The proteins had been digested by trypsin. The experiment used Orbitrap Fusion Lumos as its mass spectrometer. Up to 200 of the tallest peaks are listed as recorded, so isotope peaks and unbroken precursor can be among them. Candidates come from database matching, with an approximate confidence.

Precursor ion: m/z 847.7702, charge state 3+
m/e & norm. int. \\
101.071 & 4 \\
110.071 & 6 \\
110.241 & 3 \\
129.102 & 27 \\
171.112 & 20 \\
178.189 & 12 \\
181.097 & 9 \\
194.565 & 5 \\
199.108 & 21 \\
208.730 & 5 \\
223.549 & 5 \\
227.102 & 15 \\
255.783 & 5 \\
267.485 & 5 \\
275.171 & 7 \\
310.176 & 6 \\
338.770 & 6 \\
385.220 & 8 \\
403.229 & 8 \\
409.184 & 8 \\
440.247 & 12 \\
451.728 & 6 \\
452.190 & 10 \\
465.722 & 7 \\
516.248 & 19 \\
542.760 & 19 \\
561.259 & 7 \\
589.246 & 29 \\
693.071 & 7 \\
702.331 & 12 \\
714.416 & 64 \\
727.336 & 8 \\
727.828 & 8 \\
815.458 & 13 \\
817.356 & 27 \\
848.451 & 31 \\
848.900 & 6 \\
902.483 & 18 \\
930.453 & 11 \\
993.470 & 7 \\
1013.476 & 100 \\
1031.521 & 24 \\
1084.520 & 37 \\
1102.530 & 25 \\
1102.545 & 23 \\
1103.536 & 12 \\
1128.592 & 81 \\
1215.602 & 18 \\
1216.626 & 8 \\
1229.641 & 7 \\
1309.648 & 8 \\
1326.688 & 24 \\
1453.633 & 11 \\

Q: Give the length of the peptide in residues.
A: Its length is 23 residues.

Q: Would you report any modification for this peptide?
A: No, nothing to report.

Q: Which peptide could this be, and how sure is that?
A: ADQHHLDLTALPTPESTPTLQQK
Probability: 99%
Other candidates: none

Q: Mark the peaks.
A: 101.071 imm Q, 110.071 imm H, 129.102 y1-H2O, 171.112 int(PT-CO), 181.097 int(PT-H2O), 199.108 int(PT), 227.102 int(PE), 275.171 y2, 385.220 y3-H2O, 403.229 y3, 409.184 b7 2+, 440.247 int(PTLQ), 452.190 b4, 465.722 b8 2+, 516.248 b9 2+, 542.760 b10-H2O 2+, 589.246 b5, 702.331 b6, 714.416 y6, 815.458 y7, 817.356 b7, 902.483 y8, 930.453 b8, 1013.476 b9-H2O, 1031.521 y9, 1084.520 b10-H2O, 1102.530 b10, 1103.536 b10 M+1, 1128.592 y10, 1215.602 b11, 1229.641 y11, 1309.648 y12-NH3, 1326.688 y12

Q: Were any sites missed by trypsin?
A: No missed cleavages.

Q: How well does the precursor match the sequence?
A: The theoretical value, m/z 847.7696, yields a relative error of +0.7 ppm.